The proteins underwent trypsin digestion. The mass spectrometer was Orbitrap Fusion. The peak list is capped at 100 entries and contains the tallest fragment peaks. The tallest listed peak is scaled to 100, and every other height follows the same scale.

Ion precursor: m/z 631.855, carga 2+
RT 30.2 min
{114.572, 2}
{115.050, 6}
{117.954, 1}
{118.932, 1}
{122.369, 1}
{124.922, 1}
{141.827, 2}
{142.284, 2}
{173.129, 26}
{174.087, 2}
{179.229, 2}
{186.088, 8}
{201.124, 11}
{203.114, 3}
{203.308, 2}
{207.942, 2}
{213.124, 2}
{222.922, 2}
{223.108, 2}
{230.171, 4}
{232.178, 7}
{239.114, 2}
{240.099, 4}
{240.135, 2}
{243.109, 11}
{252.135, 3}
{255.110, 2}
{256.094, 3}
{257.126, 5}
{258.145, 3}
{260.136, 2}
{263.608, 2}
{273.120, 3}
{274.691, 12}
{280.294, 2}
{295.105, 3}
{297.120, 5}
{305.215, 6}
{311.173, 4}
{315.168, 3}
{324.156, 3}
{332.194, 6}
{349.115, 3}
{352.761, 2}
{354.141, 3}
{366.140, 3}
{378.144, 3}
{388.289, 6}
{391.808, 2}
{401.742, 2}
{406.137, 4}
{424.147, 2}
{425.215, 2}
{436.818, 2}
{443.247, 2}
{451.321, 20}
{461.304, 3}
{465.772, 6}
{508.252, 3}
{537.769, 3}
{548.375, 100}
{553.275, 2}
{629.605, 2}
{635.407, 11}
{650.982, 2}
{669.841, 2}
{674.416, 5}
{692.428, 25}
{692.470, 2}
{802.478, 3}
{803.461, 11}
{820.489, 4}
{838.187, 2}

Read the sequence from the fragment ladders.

Neutral precursor mass: 1261.695 Da, from m/z 631.855 at charge 2+.

y-ion series, C-terminus onward, starting at 19.018 (water plus a proton):
y1 451.321: +432.303 = K(+304.21)
y2 548.375: +97.054 = P
y3 635.407: +87.032 = S
y4 692.428: +57.021 = G
y5 820.489: +128.061 = Q
MH+ minus the last y ion: 442.21 = a gap of unknown composition

b series, N-terminal end first, starting from the mass of a proton (1.007):
b2 201.124: +200.117 = a gap that could be L/I + S, or T + V
b3 258.145: +57.021 = G
b4 315.168: +57.023 = G

The complement of y 820.489 lies 128.05 from b 315.168: Q

These singly charged ions give only part of the sequence: (200.117 Da)GGQQGSPK[+304.2071].

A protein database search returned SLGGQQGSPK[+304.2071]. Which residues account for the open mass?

200.117: SL, 200.116 by calculation
Calculated mass 1261.695 Da; observed 1261.695 Da.

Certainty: 99%
Fragment assignments: internal GG = 115.050, a2 = 173.129, internal GQ = 186.088, b2 = 201.124, b3-H2O = 240.135, internal GGQ = 243.109, internal QGS-H2O = 255.110, internal QQ = 257.126, b3 = 258.145, internal QGS = 273.120, cleaved tag = 305.215, b4 = 315.168, y5-H2O++ = 401.742, b5-H2O = 425.215, y1 = 451.321, y6-H2O++ = 465.772, y2 = 548.375, b6-H2O = 553.275, y3 = 635.407, y4-H2O = 674.416, y4 = 692.428, y5-H2O = 802.478, y5-NH3 = 803.461, y5 = 820.489